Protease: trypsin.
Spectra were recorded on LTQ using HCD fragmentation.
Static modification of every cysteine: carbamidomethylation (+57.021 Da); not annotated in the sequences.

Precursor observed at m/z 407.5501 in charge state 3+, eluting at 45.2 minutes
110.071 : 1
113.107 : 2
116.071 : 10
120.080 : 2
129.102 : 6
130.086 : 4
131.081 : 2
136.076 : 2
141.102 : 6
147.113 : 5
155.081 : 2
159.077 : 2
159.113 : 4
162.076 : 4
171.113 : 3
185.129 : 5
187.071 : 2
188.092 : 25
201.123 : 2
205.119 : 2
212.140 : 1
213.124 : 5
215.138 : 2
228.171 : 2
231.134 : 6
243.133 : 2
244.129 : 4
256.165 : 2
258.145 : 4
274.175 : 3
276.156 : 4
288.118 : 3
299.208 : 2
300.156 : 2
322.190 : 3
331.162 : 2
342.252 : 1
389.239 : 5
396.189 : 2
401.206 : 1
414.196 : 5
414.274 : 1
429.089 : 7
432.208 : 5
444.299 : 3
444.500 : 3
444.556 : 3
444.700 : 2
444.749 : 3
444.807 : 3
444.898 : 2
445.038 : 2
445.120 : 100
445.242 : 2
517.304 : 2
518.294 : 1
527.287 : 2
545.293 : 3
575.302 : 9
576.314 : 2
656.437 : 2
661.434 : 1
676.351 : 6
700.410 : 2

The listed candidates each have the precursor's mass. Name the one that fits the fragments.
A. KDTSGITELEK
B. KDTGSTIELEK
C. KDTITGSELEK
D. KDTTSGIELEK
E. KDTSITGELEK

Answer: E, KDTSITGELEK. Matching the b and y ions to the spectrum gives 5 for A, 4 for B, 4 for C, 4 for D and 8 for E.

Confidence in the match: secure, 99%
Peaks accounted for: {"y5": 575.302, "y1-H2O": 129.102, "y6": 676.351, "b4": 432.208, "y3": 389.239, "b4-H2O": 414.196, "y1": 147.113, "y2-H2O": 258.145, "b2": 244.129, "y2": 276.156, "y1-NH3": 130.086, "b5": 545.293, "b5-H2O": 527.287}